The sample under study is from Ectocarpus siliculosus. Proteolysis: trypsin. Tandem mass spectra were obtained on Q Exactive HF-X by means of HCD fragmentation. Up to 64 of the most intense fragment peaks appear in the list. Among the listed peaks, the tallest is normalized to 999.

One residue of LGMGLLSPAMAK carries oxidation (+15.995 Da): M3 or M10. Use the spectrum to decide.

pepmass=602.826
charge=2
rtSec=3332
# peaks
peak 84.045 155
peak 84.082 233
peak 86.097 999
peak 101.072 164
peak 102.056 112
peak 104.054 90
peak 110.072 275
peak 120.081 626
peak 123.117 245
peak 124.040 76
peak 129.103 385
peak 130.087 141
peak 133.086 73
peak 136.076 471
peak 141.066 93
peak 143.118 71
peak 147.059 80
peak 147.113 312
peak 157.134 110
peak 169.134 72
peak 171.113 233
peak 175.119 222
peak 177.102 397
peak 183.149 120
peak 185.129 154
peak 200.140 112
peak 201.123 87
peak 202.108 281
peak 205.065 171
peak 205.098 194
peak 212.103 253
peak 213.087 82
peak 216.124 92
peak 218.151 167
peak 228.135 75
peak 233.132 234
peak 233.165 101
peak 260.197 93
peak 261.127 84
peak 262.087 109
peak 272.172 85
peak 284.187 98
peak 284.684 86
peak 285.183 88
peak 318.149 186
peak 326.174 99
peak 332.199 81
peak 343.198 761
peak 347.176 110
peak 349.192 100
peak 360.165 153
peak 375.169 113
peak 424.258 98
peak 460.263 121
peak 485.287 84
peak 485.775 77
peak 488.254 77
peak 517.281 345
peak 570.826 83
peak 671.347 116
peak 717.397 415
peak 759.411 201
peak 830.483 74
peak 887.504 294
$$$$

Supporting ion data: y5 at 517.281, y7 at 717.397 and y9 at 887.504. Fit: M3, not M10. site: M3 | peptide: LGM(ox)GLLSPAMAK.

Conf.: 0.99
Fragment matches: imm L/I 86.10 | y7 717.40 | y1-H2O 129.10 | y5 517.28 | y1 147.11 | y9 887.50 | imm K-NH3 84.08 | b2 171.11 | b3 318.15 | y2 218.15 | y1-NH3 130.09 | a5 460.26 | b4 375.17 | y2-H2O 200.14 | a4 347.18 | GM(ox)G internal 262.09 | y3 349.19 | b5-CH4SO 424.26 | imm M 104.05 | y2-NH3 201.12 | p-CH4SO++ 570.83 | b5 488.25 | y8 830.48 | a2 143.12